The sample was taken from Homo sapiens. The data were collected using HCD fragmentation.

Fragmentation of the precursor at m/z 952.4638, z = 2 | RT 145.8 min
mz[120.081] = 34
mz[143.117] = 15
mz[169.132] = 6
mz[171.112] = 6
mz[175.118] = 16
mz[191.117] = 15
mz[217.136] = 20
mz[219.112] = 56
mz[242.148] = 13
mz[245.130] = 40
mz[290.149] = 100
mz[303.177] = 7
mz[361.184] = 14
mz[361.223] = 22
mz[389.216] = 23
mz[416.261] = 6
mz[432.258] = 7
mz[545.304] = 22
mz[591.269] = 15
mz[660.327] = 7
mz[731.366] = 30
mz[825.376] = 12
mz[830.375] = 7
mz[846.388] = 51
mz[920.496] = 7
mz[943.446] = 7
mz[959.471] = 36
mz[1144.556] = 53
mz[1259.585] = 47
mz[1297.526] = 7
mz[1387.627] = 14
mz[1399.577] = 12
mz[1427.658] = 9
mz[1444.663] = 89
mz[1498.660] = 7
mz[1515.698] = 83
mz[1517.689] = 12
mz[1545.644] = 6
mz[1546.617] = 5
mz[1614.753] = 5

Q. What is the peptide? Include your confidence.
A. FAAVAGQDGQIDADELQR 0.99

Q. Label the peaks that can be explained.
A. y1 at 175.118; y2 at 303.177; y3 at 416.261; y4 at 545.304; y5 at 660.327; y6 at 731.366; y7 at 846.388; y8 at 959.471; y10 at 1144.556; y11 at 1259.585; y12 at 1387.627; y13 at 1444.663; y14 at 1515.698; y15 at 1614.753; b2 at 219.112; b3 at 290.149; b4 at 389.216; y14-NH3 at 1498.660; a2 at 191.117; a4 at 361.223; precursor-H2O^2+ at 943.446; internal-AV-CO at 143.117; internal-AV at 171.112; internal-QI at 242.148; imm F at 120.081

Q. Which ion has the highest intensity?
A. m/z 290.149: b3, the first 3 residues (FAA), charge 1+.

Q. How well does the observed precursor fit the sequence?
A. Error in ppm: +3.1 (calculated m/z 952.4609).

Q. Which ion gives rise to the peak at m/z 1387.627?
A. m/z 1387.627 is identified as y12, representing the last 12 residues (QDGQIDADELQR), charge 1+.

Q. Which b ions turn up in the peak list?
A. b2, b3 and b4.